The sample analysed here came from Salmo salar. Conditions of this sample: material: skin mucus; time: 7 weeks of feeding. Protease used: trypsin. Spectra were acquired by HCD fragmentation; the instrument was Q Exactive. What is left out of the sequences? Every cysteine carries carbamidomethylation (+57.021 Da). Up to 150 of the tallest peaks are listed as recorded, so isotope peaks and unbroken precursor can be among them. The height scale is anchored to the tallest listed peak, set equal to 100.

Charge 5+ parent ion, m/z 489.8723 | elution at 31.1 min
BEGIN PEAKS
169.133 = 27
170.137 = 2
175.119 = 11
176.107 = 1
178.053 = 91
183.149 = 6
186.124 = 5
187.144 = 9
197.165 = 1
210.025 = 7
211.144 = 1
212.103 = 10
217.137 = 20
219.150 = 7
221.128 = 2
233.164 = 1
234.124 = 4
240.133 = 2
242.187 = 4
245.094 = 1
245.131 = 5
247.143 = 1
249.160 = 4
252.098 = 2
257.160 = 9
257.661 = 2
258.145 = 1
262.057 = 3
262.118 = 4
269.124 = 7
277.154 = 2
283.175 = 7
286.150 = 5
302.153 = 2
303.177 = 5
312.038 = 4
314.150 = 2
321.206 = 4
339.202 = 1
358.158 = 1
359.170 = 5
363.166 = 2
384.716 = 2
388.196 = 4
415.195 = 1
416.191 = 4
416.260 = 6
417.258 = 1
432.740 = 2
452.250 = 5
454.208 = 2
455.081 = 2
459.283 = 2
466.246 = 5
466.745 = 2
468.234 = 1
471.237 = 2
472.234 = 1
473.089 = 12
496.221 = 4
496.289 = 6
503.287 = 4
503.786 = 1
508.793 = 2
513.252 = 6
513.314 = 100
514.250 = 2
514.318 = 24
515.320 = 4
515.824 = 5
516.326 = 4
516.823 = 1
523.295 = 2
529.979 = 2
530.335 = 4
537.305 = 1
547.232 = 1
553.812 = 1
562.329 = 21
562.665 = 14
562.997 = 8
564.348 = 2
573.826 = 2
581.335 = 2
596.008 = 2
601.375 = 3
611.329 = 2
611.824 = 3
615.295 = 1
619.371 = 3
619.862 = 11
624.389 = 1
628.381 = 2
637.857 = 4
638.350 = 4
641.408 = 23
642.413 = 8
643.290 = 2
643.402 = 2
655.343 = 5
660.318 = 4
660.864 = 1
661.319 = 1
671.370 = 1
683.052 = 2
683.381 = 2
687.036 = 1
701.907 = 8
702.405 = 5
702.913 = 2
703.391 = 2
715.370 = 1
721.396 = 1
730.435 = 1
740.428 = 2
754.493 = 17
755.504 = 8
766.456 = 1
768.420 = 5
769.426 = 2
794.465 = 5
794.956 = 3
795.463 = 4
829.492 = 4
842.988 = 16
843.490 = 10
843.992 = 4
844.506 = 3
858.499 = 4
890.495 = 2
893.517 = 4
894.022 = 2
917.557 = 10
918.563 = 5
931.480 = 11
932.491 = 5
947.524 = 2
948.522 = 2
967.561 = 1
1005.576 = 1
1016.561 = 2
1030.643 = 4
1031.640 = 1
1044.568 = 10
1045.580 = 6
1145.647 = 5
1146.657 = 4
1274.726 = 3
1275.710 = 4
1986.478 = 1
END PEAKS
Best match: IMGPNFTPGKKEDLYIKPIQR (50%); or IMGPNFTPGKKEDLYLKPIQR (50%)
The I/L forms fit the peaks equally well.
Peak assignments, taking the likeliest candidate: 175.119 -> y1, 303.177 -> y2, 416.260 -> y3, 513.314 -> y4, 257.160 -> y4(2+), 641.408 -> y5, 321.206 -> y5(2+), 754.493 -> y6, 917.557 -> y7, 459.283 -> y7(2+), 1030.643 -> y8, 515.824 -> y8(2+), 637.857 -> y10(2+), 701.907 -> y11(2+), 794.465 -> y13(2+), 529.979 -> y13(3+), 842.988 -> y14(2+), 562.329 -> y14(3+), 893.517 -> y15(2+), 596.008 -> y15(3+), 683.052 -> y17(3+), 245.131 -> b2, 302.153 -> b3, 513.252 -> b5, 660.318 -> b6, 286.150 -> y2-NH3, 496.289 -> y4-NH3, 624.389 -> y5-NH3, 496.221 -> b5-NH3, 643.290 -> b6-NH3, 217.137 -> a2, 183.149 -> internal-PI-CO, 186.124 -> internal-GK, 211.144 -> internal-PI, 212.103 -> internal-PN, 234.124 -> internal-NF-CO, 240.133 -> internal-KE-H2O, 242.187 -> internal-IK, 249.160 -> internal-LY-CO, 258.145 -> internal-KE, 262.118 -> internal-NF, 269.124 -> internal-GPN, 277.154 -> internal-LY, 283.175 -> internal-PGK, 339.202 -> internal-PIQ, 358.158 -> internal-EDL, 359.170 -> internal-PNF, 363.166 -> internal-NFT, 416.191 -> internal-GPNF, 655.343 -> internal-PGKKED, 257.661 -> y4(2+) iso1, 514.250 -> b5 iso1, 514.318 -> y4 iso1, 515.320 -> y4 iso2, 516.326 -> y8(2+) iso1, 516.823 -> y8(2+) iso2, 562.665 -> y14(3+) iso1, 562.997 -> y14(3+) iso2, 642.413 -> y5 iso1, 661.319 -> b6 iso1, 683.381 -> y17(3+) iso1, 702.405 -> y11(2+) iso1, 702.913 -> y11(2+) iso2, 843.490 -> y14(2+) iso1, 843.992 -> y14(2+) iso2, 894.022 -> y15(2+) iso1, 918.563 -> y7 iso1, 1031.640 -> y8 iso1